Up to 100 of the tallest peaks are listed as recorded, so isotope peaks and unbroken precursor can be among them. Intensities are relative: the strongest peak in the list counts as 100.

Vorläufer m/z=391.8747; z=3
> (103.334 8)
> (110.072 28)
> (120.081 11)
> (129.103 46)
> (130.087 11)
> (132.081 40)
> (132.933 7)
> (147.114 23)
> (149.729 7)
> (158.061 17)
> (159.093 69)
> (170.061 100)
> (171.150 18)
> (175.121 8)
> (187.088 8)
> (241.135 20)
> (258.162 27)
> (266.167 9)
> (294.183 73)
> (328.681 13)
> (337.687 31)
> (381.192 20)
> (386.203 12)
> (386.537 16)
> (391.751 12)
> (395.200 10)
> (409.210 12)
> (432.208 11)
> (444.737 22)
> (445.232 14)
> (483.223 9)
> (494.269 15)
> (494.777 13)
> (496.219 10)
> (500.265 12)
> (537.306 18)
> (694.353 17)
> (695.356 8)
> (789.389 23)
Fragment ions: [(147.114, "y1 +K"), (294.183, "y2 +F"), (409.210, "y3 +D"), (537.306, "y4 +K"), (337.687, "y5(2+) +H"), (789.389, "y6 +D"), (395.200, "y6(2+)"), (444.737, "y7(2+) +V"), (494.269, "y8(2+) +V"), (129.103, "y1-18"), (130.087, "y1-17"), (328.681, "y5-18(2+)"), (432.208, "b7-17(2+)"), (258.162, "a2"), (386.203, "precursor-17(3+)"), (381.192, "internal-DHK"), (496.219, "internal-DHKD"), (110.072, "imm. H"), (120.081, "imm. F"), (159.093, "imm. W"), (386.537, "precursor-17(3+) M+1")]
Peptide: WVVDHKDFK, confident, 99%
Modified residues: none; Chemical formula: C56H80N14O14; Calculated monoisotopic mass: 1172.5978 Da; Mass error: +3.8 ppm; Backbone bonds with an ion: 8 of 8; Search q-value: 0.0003; Source protein: Adenylyl-sulfate reductase subunit alpha (aprA, A0A4P6HRV0); Measured neutral mass: 1172.602 Da

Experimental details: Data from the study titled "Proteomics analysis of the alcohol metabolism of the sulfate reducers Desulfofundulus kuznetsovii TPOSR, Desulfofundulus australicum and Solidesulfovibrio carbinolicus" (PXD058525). enzyme=trypsin. Instrument: Orbitrap Exploris 480 (fragmentation by HCD).